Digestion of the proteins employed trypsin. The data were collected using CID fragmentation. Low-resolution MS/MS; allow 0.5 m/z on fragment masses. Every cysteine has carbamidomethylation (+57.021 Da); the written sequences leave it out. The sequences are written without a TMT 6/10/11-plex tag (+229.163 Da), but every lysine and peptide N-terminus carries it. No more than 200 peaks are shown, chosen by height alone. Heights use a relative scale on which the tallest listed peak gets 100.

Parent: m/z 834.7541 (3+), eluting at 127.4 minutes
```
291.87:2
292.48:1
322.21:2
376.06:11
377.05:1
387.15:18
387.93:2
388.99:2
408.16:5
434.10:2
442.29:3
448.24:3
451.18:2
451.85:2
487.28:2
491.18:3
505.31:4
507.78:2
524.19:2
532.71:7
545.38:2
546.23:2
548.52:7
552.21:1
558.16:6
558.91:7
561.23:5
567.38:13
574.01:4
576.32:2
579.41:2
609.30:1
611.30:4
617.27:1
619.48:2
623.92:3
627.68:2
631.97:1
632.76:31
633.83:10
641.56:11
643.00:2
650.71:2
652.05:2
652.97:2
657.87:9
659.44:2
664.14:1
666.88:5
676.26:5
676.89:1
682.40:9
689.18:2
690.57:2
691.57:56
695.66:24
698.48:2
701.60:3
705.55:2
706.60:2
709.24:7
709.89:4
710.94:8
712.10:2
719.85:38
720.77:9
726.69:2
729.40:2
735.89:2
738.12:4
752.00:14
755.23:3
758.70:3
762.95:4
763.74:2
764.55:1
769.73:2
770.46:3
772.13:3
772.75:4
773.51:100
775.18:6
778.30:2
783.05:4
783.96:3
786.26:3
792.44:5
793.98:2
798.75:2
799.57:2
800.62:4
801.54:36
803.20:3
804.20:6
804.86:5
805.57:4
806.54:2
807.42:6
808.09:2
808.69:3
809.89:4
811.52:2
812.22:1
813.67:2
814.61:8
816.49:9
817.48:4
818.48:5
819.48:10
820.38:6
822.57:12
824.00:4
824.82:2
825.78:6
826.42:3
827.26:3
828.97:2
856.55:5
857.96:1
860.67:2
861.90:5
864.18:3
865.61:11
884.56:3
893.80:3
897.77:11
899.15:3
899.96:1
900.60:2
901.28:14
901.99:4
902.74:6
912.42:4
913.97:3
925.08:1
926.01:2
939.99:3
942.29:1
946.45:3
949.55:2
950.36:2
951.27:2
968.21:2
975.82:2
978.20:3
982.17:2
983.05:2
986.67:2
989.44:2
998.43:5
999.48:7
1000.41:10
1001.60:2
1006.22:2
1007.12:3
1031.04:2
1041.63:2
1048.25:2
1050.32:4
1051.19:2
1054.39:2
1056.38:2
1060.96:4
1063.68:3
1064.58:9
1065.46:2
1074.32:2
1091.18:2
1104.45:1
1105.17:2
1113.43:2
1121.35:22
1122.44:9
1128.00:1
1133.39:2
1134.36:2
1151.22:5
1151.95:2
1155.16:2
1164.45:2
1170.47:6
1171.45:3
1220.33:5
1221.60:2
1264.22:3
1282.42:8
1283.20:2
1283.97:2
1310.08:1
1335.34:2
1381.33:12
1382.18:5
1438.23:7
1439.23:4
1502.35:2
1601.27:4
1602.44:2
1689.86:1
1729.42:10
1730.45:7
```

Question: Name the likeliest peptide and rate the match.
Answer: ALMMESGTTMVGYQPQGDK, 99%

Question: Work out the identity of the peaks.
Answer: 376.06: y1, 377.05: y1+i, 387.15: y5(2+), 491.18: y2, 567.38: b9-H2O(2+), 632.76: b10-H2O(2+), 641.56: b10(2+), 682.40: b11-H2O(2+), 691.57: b11(2+), 719.85: b12(2+), 773.51: y5, 801.54: b13(2+), 865.61: b14(2+), 901.28: y6, 1050.32: b8, 1051.19: b8+i, 1121.35: y8, 1122.44: y8+i, 1220.33: y9, 1282.42: b10, 1381.33: b11, 1382.18: b11+i, 1729.42: b14, 1730.45: b14+i

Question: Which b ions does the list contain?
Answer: b8, b10, b11, b12, b13 and b14.

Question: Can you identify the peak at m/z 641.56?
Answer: The ion b10(2+) gives the peak at m/z 641.56; it corresponds to the first 10 residues (ALMMESGTTM), charge 2+.

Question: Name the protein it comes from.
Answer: Glutamate decarboxylase 1 (GAD1, Q99259, Homo sapiens), residues 544 to 562; number of other genes with the same peptide: 1.